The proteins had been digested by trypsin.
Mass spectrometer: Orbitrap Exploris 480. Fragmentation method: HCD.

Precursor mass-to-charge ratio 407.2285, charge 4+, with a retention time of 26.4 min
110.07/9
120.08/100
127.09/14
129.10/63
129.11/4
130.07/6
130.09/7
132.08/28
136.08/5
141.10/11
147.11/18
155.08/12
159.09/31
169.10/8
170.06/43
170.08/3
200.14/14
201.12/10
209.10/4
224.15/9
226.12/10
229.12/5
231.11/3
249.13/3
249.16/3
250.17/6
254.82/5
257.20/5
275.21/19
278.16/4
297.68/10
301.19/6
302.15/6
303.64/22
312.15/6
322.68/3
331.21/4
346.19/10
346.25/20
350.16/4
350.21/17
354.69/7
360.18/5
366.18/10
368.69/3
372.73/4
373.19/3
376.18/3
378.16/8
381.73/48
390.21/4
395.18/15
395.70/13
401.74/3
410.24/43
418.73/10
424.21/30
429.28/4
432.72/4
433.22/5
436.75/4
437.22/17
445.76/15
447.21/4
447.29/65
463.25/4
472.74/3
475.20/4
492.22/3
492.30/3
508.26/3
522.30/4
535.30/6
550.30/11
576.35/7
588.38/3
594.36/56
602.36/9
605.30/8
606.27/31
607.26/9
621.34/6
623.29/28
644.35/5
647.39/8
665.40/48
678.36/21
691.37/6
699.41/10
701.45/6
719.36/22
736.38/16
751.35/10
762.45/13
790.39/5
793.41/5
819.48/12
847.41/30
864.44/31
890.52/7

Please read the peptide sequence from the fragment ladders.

Neutral precursor mass: 1624.885 Da, from m/z 407.2285 at charge 4+.

y ladder from the C-terminus, baseline water + proton = 19.018:
y1 147.11: +128.09 = K
y2 275.21: +128.10 = K
y3 346.25: +71.04 = A
y4 447.29: +101.04 = T
y5 594.36: +147.07 = F
y6 665.40: +71.04 = A
y7 762.45: +97.05 = P
y8 819.48: +57.03 = G
y9 890.52: +71.04 = A
Gap between the last y ion and the whole peptide (MH+): 735.37 = a gap that this step does not resolve

Starting from a proton (1.007), the b series reads from the N-terminus:
b ion 395.18: +394.17 = a gap that this step does not resolve
b ion 508.26: +113.08 = L/I
b ion 623.29: +115.03 = D
b ion 736.38: +113.09 = L/I
b ion 864.44: +128.06 = perhaps Q, or A + G (order unknown)

What the steps support is <394.17>LDLAGPAFTAKK; they leave the rest open. Mass does not tell L from I, so L stands for either.

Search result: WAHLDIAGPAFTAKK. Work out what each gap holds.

The gap of 394.17 is WAH, calculated 394.175.
Calculated mass 1624.873 Da; observed 1624.885 Da.

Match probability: 0.99
Matched peaks: immonium H 110.07, immonium F 120.08, GP-CO internal 127.09, y1-H2O+ 129.10, y1-NH3+ 130.09, PA-CO internal 141.10, y1+ 147.11, GP internal 155.08, immonium W 159.09, PA internal 169.10, AK internal 200.14, LD-CO internal 201.12, AH internal 209.10, y4++ 224.15, AGP internal 226.12, LD internal 229.12, FT-H2O internal 231.11, FT internal 249.13, y7+++ 254.82, y2-H2O+ 257.20, y2+ 275.21, y5++ 297.68, TAK internal 301.19, b5++ 312.15, y3+ 346.25, HLD internal 366.18, b6++ 368.69, y7-H2O++ 372.73, GPAF internal 373.19, y7++ 381.73, b3+ 395.18, y8++ 410.24, y4-H2O+ 429.28, b8++ 432.72, b8++ 13C 433.22, y9-H2O++ 436.75, AHLD internal 437.22, y9++ 445.76, y4+ 447.29, b4+ 508.26, y5-H2O+ 576.35, y5+ 594.36, b5+ 623.29, y6-H2O+ 647.39, y6+ 665.40, b6+ 736.38, y7+ 762.45, y8+ 819.48, b8+ 864.44, y9+ 890.52